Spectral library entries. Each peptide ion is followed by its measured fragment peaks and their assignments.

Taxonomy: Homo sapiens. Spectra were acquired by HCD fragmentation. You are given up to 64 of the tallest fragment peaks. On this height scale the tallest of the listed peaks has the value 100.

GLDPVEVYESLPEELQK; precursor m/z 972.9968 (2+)
[
120.082 / 16
129.103 / 21 (y1-H2O+)
130.087 / 6 (y1-NH3+)
136.076 / 30 (Imm-Y)
147.114 / 8 (y1+)
154.050 / 24
159.092 / 8
169.134 / 31 (int(PV-CO))
171.114 / 6 (b2+)
175.120 / 7
197.129 / 19 (int(PV))
200.039 / 6
231.099 / 7
235.075 / 28
244.166 / 6
275.173 / 7 (y2+)
286.142 / 8 (b3+)
326.173 / 36 (int(LDP))
336.124 / 8
383.193 / 6 (b4+)
425.241 / 22 (int(LDPV))
441.196 / 6
464.960 / 17
473.250 / 8
473.960 / 13
482.266 / 7 (b5+)
537.249 / 12
540.272 / 7
544.284 / 15
597.290 / 8 (int(PEELQ))
608.289 / 27
611.306 / 28 (b6+)
657.368 / 8
687.928 / 24
696.927 / 15
710.375 / 26 (b7+)
711.364 / 8
721.370 / 25
743.397 / 100 (y6+)
830.440 / 8 (y14++)
830.930 / 18
834.454 / 15
856.481 / 15 (y7+)
869.447 / 15
873.443 / 8 (b8+)
943.515 / 32 (y8+)
980.584 / 7
1026.479 / 26
1042.554 / 53
1044.578 / 15
1045.594 / 6
1071.536 / 6
1072.553 / 36 (y9+)
1097.514 / 6
1131.610 / 8
1230.152 / 15
1235.621 / 85 (y10+)
1237.613 / 14
1263.755 / 7
1327.739 / 6
1328.751 / 14
1334.695 / 27 (y11+)
1463.748 / 30 (y12+)
1464.731 / 19
]
Reliability: near certain